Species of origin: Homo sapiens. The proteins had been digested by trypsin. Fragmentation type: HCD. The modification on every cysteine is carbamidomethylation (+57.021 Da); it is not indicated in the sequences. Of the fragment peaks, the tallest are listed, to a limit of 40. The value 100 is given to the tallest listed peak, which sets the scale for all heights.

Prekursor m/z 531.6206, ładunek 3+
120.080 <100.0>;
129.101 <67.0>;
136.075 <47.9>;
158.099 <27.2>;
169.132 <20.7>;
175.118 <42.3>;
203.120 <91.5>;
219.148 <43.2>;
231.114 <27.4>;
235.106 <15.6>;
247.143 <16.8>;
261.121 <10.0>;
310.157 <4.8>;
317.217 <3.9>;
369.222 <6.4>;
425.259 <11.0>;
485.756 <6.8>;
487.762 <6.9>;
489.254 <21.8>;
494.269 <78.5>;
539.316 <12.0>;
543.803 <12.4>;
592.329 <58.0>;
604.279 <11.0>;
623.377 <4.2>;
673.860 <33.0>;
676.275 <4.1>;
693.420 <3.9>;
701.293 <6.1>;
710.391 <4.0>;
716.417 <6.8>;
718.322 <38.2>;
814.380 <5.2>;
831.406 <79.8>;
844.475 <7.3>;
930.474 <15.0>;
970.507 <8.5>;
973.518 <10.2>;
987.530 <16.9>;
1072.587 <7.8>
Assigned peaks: 175.118 y1 +R, 369.222 y3 +PP, 987.530 y8, 494.269 y8++, 543.803 y9++ +V, 592.329 y10++ +P, 673.860 y11++ +Y, 247.143 b2 +FV, 710.391 y6-NH3, 970.507 y8-NH3, 485.756 y8-NH3++, 219.148 a2, 261.121 YP internal, 120.080 immonium F, 136.075 immonium Y
Shortlist:
1) FVYPVPYTTRPPR, 0.99
Chemical formula: C77H113N19O18
Error: -7.0 ppm
Explained intensity: 49%
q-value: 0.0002
Taxon: Homo sapiens
Precursor neutral mass: 1591.840 Da
Stretches of unproven order: F1-V2, P6-R10